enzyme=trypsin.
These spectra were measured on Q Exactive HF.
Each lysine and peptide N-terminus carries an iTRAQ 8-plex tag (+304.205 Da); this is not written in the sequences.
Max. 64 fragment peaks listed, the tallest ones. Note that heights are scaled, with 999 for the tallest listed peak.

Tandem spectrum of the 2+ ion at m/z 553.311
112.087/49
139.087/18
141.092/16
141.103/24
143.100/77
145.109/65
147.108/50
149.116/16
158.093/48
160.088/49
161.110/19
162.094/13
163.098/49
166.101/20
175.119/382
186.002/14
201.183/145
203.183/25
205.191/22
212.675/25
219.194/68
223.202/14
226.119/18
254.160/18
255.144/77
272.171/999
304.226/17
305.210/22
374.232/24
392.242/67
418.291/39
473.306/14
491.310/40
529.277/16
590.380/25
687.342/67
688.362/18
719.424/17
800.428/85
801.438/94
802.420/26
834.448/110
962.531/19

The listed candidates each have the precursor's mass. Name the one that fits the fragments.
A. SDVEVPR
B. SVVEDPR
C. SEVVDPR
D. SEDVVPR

B. b and y ions matched in the spectrum: 4 for A, 7 for B, 5 for C and 4 for D.

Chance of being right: 0.98
Peak annotations: 272.171 (y2), 175.119 (y1), 834.448 (b5), 255.144 (y2-NH3), 392.242 (b1), 112.087 (immonium R-NH3), 158.093 (y1-NH3), 491.310 (b2), 590.380 (b3), 305.210 (whole tag), 254.160 (y2-H2O), 719.424 (b4), 473.306 (b2-H2O)